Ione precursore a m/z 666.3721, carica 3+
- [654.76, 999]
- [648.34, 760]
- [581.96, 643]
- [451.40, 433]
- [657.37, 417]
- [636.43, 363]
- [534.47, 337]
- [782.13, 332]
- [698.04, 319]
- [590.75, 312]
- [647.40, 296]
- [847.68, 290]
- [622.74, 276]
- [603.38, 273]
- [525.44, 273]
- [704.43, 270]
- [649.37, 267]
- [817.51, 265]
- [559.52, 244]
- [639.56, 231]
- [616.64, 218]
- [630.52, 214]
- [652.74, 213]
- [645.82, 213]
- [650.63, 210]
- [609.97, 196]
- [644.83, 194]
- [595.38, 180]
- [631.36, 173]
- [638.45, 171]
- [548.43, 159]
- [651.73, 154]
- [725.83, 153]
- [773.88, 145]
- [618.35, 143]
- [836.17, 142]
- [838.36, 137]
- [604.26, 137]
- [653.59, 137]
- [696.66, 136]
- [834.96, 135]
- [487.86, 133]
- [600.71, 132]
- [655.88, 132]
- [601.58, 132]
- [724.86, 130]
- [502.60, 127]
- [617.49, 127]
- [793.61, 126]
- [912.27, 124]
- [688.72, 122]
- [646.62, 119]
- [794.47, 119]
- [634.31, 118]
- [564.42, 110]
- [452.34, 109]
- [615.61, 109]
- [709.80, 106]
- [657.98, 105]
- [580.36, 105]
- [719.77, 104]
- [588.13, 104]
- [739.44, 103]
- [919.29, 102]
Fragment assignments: y4 = 603.38, y5 +T = 704.43, y6 +L = 817.51, y9^2 +QTL = 580.36, b4 = 739.44, b7^2 +VQT = 534.47, b8^2 +L = 590.75, b9^2 +L = 647.40, b10^2 +T = 698.04, b12^2 +WI = 847.68, b13^2 +E = 912.27, b8-18^2 = 581.96, b11-18^2 = 782.13, y4 isotope = 604.26
Sequence: [+304.2071]-FSEAVQTLLTWIER
Chance of being right: 0.90
Modified residues: a TMTpro tag on the N-terminus; Theoretical neutral mass: 1996.0954 Da; Mass error: -0.5 ppm; Cleavages seen: 8 of 13; Protein match: Ecto-NOX disulfide-thiol exchanger 2 (ENOX2, Q16206); Protein positions: 265-278; Taxon: Homo sapiens; Residues whose order the peaks leave open: F1-A4, Q6-T7, W11-I12

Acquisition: The material is from Homo sapiens. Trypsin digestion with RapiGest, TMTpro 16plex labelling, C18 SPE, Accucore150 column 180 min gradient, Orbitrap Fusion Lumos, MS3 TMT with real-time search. Conditions of this sample: strain: HEK293T; material: cultured cells; extract: AHA-labelled newly synthesized proteins, streptavidin enrichment. Digestion protease: trypsin. Recorded with CID fragmentation (instrument: Orbitrap Fusion Lumos). Expect fragment mass errors of up to 0.5 m/z.